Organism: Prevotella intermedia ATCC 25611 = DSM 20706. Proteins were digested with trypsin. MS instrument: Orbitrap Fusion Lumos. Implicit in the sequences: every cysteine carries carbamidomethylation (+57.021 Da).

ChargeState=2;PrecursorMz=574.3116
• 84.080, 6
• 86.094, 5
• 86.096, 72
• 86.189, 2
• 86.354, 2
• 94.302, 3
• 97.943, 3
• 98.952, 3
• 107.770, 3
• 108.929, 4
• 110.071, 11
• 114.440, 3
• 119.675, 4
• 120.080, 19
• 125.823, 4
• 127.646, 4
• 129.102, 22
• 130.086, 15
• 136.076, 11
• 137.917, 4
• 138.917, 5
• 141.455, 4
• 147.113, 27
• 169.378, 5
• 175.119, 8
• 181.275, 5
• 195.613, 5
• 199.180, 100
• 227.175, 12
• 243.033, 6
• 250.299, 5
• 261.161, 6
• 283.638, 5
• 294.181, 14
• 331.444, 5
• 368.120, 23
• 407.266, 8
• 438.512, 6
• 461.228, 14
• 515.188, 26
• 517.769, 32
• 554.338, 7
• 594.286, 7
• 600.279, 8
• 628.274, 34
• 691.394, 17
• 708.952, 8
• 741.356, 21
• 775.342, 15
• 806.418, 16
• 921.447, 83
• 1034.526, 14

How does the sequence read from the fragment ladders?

The precursor at m/z 574.3116 with charge 2+ has a neutral mass of 1146.609 Da.

The y ladder begins at 19.018 (water plus a proton) and is read from the C-terminus:
y1 147.113: +128.095 = K
y2 294.181: +147.068 = F
y3 407.266: +113.085 = L/I
y? 1034.526: +627.260 = an unread stretch
Mass difference, last y ion to MH+: 113.09 = L/I

Reading the b ions from the N-terminus, with a proton (1.007) as the start:
b2 261.161: +260.154 = a gap, perhaps F + L/I
b? 628.274: +367.113 = an unread stretch
b? 741.356: +113.082 = L/I
Last b ion to whole peptide (MH+, less water): 388.25 = an unread stretch

The complement of y 1034.526 lies 147.06 from b 261.161: F

That gives LF[gap 367.113]LLFK; these steps do not settle the rest. I and L are not distinguished.

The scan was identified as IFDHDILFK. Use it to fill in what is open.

Gap 367.113 -> DHD (367.113)
Whole peptide: calculated 1146.607 Da, measured 1146.609.

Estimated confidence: 0.99
Fragment annotation:
84.080 immonium K-NH3
86.096 immonium L/I
110.071 immonium H
120.080 immonium F
129.102 y1-H2O
130.086 y1-NH3
147.113 y1
261.161 b2
294.181 y2
368.120 internal-DHD
407.266 y3
515.188 internal-FDHD
517.769 y8^2+
600.279 a5
628.274 b5
741.356 b6
1034.526 y8